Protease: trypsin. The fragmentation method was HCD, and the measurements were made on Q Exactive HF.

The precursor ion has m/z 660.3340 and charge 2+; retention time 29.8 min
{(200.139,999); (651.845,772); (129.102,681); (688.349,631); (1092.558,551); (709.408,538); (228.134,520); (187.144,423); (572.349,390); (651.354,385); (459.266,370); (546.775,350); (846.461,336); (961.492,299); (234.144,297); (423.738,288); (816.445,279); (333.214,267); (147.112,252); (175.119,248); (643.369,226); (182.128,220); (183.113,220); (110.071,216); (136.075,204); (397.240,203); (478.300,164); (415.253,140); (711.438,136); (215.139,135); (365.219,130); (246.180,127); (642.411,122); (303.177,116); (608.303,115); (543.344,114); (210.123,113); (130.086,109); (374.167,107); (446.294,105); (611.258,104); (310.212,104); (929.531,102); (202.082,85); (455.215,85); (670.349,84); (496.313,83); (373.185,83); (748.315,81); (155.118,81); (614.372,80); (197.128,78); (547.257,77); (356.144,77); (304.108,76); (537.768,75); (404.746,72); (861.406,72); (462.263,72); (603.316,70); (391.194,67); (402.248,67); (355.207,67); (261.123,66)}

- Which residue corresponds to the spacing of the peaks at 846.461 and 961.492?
  Measured gap 115.031 versus residue mass 115.027: a match to aspartate (D).

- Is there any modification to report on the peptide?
  No modifications to list.

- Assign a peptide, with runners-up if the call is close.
  NIMDHHLGVGAR 99%

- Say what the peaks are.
  110.071 -> immonium H, 175.119 -> y1, 200.139 -> a2, 210.123 -> b2-H2O, 228.134 -> b2, 303.177 -> y3, 355.207 -> y7++, 402.248 -> y4, 423.738 -> y8++, 459.266 -> y5, 537.768 -> b10++, 546.775 -> y10++, 572.349 -> y6, 603.316 -> y11++, 611.258 -> b5, 709.408 -> y7, 748.315 -> b6, 846.461 -> y8, 861.406 -> b7, 961.492 -> y9

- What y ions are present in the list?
  y1, y3, y4, y5, y6, y7, y8, y9, y10 and y11.

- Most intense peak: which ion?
  The signal at m/z 200.139 corresponds to a2, namely the first 2 residues (NI), charge 1+, minus CO.

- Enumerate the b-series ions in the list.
  b2, b5, b6, b7 and b10.

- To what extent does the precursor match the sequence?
  Error -2.3 ppm vs. calculated m/z 660.3355.